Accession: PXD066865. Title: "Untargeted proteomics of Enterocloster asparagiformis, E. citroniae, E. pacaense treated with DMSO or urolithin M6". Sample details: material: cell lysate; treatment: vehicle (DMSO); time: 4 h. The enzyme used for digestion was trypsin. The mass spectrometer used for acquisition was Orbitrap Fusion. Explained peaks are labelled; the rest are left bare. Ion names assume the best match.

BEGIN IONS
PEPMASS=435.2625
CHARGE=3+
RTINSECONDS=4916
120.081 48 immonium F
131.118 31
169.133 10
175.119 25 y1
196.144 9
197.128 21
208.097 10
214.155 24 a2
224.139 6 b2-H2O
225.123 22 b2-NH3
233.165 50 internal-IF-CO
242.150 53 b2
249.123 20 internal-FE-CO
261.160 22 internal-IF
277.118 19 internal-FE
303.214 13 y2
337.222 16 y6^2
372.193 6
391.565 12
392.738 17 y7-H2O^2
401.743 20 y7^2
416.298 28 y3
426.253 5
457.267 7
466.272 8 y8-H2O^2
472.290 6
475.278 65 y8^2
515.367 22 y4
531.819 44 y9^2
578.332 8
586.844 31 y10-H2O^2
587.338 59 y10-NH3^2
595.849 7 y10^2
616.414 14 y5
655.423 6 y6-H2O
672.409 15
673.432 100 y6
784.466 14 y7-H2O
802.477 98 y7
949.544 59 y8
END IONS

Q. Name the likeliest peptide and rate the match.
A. IQIFEGTVIKR (confident)